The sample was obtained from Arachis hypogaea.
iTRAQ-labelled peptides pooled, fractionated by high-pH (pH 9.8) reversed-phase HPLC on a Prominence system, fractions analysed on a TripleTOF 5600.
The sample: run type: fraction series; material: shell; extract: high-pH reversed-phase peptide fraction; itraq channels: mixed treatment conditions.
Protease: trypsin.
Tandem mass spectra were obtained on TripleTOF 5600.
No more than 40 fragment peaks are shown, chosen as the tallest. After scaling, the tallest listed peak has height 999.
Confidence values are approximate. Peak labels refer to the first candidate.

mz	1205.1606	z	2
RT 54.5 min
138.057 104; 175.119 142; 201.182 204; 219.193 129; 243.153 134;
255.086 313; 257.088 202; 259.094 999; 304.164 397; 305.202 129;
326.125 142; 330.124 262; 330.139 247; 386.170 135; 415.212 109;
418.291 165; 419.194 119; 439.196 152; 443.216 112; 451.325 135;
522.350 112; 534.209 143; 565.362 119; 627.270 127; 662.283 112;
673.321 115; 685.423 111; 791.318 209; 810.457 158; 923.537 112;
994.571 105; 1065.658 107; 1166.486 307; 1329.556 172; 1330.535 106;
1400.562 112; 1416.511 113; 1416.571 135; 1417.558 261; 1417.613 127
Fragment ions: 418.291 b1, 451.325 y1, 522.350 y2, 565.362 b2, 685.423 y3, 810.457 b5, 923.537 b6, 994.571 b7
Top candidate: (+304.21)-LFTSGIAAFYEGYYAK(+304.21)
Conf.: high
PTMs: an iTRAQ 8-plex tag on the N-terminus and an iTRAQ 8-plex tag on K16
Elemental formula: C102[13C]14H169N23[15N]2O30
Calculated monoisotopic mass: 2408.2878 Da
Precursor error: +7.8 ppm
Explained intensity: 14%
Neutral mass: 2408.307 Da